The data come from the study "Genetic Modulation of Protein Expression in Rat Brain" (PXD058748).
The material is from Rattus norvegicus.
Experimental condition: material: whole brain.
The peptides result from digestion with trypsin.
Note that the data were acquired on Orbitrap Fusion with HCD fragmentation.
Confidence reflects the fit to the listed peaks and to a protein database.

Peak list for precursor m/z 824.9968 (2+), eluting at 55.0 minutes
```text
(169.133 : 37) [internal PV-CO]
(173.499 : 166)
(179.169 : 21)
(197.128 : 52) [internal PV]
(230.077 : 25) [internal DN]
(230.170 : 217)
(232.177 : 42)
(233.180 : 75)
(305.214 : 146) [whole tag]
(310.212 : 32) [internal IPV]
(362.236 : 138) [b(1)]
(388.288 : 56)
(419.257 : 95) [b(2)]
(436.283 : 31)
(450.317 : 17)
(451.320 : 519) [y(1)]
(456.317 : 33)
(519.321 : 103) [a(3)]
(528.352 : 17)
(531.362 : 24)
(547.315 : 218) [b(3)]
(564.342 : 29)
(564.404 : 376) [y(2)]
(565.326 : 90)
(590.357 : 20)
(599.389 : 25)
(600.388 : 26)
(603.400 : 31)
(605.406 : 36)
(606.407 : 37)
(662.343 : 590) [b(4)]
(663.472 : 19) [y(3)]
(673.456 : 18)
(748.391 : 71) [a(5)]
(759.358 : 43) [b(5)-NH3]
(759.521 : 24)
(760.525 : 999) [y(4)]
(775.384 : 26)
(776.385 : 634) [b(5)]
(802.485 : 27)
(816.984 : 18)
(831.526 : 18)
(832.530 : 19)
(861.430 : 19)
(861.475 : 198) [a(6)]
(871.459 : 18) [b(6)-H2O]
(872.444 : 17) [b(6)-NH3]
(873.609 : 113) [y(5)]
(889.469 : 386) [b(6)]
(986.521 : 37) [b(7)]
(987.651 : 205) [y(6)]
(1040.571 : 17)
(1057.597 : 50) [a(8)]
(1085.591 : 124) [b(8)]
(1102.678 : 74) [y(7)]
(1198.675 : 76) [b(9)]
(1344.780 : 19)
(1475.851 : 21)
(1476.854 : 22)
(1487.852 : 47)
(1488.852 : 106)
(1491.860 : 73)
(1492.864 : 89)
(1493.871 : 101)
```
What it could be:
  [+304.2071]-GGQDNIPVLK[+304.2071] (0.99)
Modifications: a TMTpro tag on the N-terminus and a TMTpro tag on K10; Calculated monoisotopic mass: 1647.9805 Da; Error: -0.9 ppm; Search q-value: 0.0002; Organism: Rattus norvegicus; Observed mass: 1647.979 Da; Order not shown by the fragments: none